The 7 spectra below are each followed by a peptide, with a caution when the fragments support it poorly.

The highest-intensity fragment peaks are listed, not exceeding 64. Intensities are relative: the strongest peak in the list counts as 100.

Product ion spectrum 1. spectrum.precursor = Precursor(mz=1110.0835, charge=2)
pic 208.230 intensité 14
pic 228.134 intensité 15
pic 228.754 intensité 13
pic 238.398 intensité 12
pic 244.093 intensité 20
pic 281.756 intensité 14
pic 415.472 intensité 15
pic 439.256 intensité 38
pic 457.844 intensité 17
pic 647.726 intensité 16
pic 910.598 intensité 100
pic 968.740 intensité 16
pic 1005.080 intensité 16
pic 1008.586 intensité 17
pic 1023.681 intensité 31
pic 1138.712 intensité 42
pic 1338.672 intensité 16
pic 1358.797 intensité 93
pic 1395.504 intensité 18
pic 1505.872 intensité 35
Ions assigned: 910.598 [y_8]; 1023.681 [y_9 +I]; 1138.712 [y_10 +D]; 1358.797 [y_12 +GY]; 1505.872 [y_13 +F]; 228.134 [b_2 +IN]; 244.093 [internal-NE]; 439.256 [internal-DIPL]
Peptide: INENENFGYDIPLLDIVLK (confidence 90%)
Calculated monoisotopic mass: 2218.1522 Da; Residues the ladder does not order: I1-N2, E3-N6, G8-Y9, P12-K19

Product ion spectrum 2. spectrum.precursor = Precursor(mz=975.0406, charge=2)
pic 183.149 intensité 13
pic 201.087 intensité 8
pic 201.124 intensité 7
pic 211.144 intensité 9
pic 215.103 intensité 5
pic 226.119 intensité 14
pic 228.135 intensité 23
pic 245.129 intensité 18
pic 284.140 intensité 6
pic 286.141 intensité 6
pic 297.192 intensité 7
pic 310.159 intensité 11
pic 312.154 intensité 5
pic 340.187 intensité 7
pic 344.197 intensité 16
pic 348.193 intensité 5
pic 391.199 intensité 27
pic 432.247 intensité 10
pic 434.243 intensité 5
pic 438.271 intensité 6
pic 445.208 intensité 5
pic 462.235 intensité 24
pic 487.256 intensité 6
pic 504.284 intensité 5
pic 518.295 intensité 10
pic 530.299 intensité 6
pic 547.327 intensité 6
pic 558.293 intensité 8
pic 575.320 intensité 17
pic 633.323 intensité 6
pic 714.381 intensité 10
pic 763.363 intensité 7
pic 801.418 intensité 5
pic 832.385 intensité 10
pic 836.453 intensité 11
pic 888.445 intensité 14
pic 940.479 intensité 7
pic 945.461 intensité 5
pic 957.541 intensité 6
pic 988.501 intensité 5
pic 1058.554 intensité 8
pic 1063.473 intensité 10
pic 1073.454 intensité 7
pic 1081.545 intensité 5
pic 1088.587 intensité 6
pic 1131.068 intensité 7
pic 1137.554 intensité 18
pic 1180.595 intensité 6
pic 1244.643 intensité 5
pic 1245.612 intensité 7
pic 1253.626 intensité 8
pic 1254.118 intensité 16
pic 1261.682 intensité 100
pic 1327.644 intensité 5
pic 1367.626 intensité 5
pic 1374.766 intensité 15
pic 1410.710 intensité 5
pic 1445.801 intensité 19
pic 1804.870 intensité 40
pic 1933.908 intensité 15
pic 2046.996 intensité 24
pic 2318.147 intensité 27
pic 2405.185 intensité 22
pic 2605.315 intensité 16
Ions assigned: 836.453 [y_7]; 1261.682 [y_11]; 1374.766 [y_12 +I]; 1445.801 [y_13 +A]; 228.135 [b_2 +LN]; 391.199 [b_3 +Y]; 504.284 [b_4 +I]; 575.320 [b_5 +A]; 487.256 [b_4-NH3]; 558.293 [b_5-NH3]; 547.327 [a_5]; 348.193 [internal-YIA]; 462.235 [internal-NYIA]
Peptide: LNYIAIPNTIYQDLIGK (confidence 90%)
Calculated monoisotopic mass: 1948.0670 Da; Residues the ladder does not order: L1-N2, P7-I10, Y11-K17

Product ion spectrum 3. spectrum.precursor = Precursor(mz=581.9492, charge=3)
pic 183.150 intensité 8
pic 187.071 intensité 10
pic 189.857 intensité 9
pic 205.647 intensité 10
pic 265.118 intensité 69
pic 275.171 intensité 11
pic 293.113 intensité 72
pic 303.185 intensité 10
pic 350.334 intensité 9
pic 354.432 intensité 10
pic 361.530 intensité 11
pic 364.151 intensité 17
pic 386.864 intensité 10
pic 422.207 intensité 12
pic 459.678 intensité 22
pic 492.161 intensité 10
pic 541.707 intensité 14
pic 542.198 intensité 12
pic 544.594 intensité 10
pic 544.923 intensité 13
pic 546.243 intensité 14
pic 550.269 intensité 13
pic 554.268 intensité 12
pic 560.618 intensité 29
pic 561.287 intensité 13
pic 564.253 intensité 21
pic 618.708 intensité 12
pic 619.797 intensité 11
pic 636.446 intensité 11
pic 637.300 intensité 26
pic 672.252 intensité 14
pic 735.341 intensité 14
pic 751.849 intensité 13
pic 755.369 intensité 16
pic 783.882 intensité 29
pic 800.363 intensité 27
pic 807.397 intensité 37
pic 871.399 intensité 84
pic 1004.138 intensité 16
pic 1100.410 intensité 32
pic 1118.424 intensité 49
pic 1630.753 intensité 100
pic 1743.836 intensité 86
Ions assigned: 275.171 [y_2 +QK]; 751.849 [y_12^2+]; 1630.753 [y_14 +GA]; 735.341 [b_13^2+]; 560.618 [precursor-CH4SO^3+]; 1743.836 [precursor]
Peptide: LGASLHNQM(ox)EKDEQK (confidence 60%); else other (confidence 40%)

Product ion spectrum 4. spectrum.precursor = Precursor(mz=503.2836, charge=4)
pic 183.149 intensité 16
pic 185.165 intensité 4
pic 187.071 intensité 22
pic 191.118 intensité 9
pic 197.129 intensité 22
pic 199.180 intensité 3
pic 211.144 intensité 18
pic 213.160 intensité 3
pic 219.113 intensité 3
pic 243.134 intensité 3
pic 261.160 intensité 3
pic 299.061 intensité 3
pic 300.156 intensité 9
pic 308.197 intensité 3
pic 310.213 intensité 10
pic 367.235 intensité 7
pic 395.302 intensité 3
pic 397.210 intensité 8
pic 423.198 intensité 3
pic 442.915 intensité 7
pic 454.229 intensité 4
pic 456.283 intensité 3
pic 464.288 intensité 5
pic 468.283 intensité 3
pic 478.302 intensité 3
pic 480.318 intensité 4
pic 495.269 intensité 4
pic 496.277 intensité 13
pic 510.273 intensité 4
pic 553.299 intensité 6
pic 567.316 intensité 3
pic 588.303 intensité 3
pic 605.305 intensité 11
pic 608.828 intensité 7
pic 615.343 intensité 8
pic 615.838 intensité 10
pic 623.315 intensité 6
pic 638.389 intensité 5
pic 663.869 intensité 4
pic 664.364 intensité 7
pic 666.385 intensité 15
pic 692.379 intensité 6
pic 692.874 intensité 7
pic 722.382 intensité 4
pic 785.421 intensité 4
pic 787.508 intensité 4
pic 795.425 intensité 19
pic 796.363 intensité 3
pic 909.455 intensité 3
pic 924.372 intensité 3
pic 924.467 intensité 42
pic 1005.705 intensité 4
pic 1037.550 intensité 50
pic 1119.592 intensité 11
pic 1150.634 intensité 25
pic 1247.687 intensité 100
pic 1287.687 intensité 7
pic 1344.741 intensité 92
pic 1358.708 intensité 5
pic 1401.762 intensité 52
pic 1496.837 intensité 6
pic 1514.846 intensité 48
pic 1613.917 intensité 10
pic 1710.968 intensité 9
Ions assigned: 495.269 [y_4]; 795.425 [y_7 +GSR]; 924.467 [y_8 +E]; 1037.550 [y_9 +I]; 1150.634 [y_10 +L]; 1247.687 [y_11 +P]; 1344.741 [y_12 +P]; 1401.762 [y_13 +G]; 1514.846 [y_14 +L]; 1613.917 [y_15 +V]; 1710.968 [y_16 +P]; 187.071 [b_2 +GE]; 300.156 [b_3 +L]; 397.210 [b_4 +P]; 496.277 [b_5 +V]; 666.385 [b_7 +LG]; 510.273 [y_9-H2O^2+]; 615.343 [y_11-H2O^2+]; 615.838 [y_11-NH3^2+]; 663.869 [y_12-H2O^2+]; 664.364 [y_12-NH3^2+]; 692.379 [y_13-H2O^2+]; 692.874 [y_13-NH3^2+]; 1496.837 [y_14-H2O]; 468.283 [a_5]; 638.389 [a_7]; 183.149 [internal-LP-CO]; 185.165 [internal-VL-CO]; 197.129 [internal-PV]; 211.144 [internal-LP]; 213.160 [internal-VL]; 243.134 [internal-EL]; 308.197 [internal-PPL]; 310.213 [internal-LPV]; 367.235 [internal-PVLG]; 464.288 [internal-PVLGP]
Peptide: GELPVLGPPLIEGSRPNHK (confidence 99%)
Calculated monoisotopic mass: 2009.1058 Da; Residues the ladder does not order: G1-E2, G13-R15, P16-K19

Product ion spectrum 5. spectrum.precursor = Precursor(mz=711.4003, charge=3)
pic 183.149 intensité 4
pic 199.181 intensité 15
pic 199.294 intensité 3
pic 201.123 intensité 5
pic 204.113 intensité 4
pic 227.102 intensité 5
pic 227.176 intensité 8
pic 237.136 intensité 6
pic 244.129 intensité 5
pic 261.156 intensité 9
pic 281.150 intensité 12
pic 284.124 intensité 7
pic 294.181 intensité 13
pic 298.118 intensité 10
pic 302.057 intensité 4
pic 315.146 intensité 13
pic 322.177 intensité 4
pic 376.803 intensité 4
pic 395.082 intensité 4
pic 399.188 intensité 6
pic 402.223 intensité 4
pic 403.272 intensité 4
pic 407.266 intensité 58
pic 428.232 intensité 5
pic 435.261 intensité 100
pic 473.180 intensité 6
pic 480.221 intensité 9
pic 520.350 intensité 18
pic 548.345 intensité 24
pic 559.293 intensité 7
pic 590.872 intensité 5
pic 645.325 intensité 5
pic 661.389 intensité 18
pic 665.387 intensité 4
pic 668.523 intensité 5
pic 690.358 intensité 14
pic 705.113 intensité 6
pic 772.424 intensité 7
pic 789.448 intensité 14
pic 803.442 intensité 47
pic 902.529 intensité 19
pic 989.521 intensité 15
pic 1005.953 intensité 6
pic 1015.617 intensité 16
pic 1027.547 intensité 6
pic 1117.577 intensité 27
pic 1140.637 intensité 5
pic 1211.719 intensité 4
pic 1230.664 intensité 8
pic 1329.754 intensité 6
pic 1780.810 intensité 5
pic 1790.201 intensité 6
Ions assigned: 261.156 [y_2 +NK]; 661.389 [y_6]; 789.448 [y_7 +Q]; 902.529 [y_8 +L]; 1015.617 [y_9 +L]; 1329.754 [y_11 +WQ]; 665.387 [y_11^2+]; 237.136 [b_2 +VH]; 480.221 [b_4 +DQ]; 690.358 [b_6 +PL]; 803.442 [b_7 +I]; 402.223 [b_7^2+]; 989.521 [b_8 +W]; 1117.577 [b_9 +Q]; 559.293 [b_9^2+]; 1230.664 [b_10 +L]; 244.129 [y_2-NH3]; 772.424 [y_7-NH3]; 428.232 [internal-IWQ]
Peptide: VHDQPLIWQLLQSSIINK (confidence 99%)
Calculated monoisotopic mass: 2131.1790 Da; Residues the ladder does not order: V1-H2, D3-Q4, P5-L6, S13-I16, N17-K18

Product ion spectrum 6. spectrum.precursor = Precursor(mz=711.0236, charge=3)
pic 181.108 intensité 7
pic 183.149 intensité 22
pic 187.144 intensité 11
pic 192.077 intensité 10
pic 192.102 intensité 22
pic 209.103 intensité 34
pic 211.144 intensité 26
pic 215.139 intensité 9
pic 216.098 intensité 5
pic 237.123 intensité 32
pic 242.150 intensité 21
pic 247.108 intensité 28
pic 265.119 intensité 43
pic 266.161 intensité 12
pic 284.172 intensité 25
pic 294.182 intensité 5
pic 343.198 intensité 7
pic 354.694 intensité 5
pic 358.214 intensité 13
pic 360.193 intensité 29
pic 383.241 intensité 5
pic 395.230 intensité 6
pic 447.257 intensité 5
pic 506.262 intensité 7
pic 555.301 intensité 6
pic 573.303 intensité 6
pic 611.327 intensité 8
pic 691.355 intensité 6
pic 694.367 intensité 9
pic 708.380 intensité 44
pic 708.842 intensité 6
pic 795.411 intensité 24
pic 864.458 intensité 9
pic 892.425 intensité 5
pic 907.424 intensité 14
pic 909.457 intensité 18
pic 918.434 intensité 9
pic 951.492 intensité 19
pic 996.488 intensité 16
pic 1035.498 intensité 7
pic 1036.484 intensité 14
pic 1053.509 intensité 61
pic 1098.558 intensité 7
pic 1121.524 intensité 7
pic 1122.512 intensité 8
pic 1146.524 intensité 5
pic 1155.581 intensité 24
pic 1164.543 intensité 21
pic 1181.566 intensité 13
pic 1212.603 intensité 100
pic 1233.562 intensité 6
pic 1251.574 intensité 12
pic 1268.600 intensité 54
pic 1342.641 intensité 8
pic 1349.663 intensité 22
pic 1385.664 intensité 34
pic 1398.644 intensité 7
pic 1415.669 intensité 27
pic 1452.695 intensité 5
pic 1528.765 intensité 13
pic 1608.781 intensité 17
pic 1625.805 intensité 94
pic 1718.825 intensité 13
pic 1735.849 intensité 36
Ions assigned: 284.172 [y_2 +HK]; 383.241 [y_3 +V]; 611.327 [y_5 +NN]; 708.380 [y_6 +P]; 354.694 [y_6^2+]; 795.411 [y_7 +S]; 909.457 [y_8 +N]; 996.488 [y_9 +S]; 1053.509 [y_10 +G]; 1181.566 [y_11 +Q]; 1268.600 [y_12 +S]; 1415.669 [y_13 +F]; 1528.765 [y_14 +L]; 1625.805 [y_15 +P]; 265.119 [b_2 +YT]; 506.262 [b_4 +IQ]; 266.161 [y_2-H2O]; 691.355 [y_6-NH3]; 892.425 [y_8-NH3]; 1035.498 [y_10-H2O]; 1036.484 [y_10-NH3]; 1164.543 [y_11-NH3]; 1251.574 [y_12-NH3]; 1398.644 [y_13-NH3]; 1608.781 [y_15-NH3]; 1735.849 [y_16-H2O]; 247.108 [b_2-H2O]; 360.193 [b_3-H2O]; 237.123 [a_2]; 183.149 [internal-PL-CO]; 187.144 [internal-TI-CO]; 211.144 [internal-PL]; 215.139 [internal-TI]; 216.098 [internal-SQ]; 242.150 [internal-IQ]; 343.198 [internal-TIQ]; 358.214 [internal-PLF]; 573.303 [internal-PLFSQ]
Peptide: YTIQPLFSQGSNSPNNVHK (confidence 99%)
Calculated monoisotopic mass: 2130.0494 Da; Residues the ladder does not order: Y1-T2, I3-Q4, H18-K19

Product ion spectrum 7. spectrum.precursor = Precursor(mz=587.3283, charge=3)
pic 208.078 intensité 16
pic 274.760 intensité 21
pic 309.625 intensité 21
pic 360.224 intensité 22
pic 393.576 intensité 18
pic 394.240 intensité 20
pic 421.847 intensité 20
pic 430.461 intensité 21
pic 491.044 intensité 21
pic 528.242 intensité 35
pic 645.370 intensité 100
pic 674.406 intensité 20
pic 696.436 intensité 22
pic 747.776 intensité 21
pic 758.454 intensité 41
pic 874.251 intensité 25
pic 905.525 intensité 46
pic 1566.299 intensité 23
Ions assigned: 645.370 [y_5]; 758.454 [y_6 +L]; 905.525 [y_7 +F]; 528.242 [b_5]
Peptide: AQDNVITIFLTQLQR (confidence 90%)
Calculated monoisotopic mass: 1758.9628 Da; Residues the ladder does not order: A1-V5, I6-I8, T11-R15

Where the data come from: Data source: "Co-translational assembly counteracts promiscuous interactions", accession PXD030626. The sample material stems from Saccharomyces cerevisiae. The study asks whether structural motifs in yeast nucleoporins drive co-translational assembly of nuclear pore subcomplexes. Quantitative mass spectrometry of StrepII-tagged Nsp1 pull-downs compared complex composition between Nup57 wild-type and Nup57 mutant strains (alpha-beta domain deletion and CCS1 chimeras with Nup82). Digestion of the proteins employed trypsin. Spectra from Orbitrap Fusion Lumos. Note that fragments of known charge are reported as if singly charged.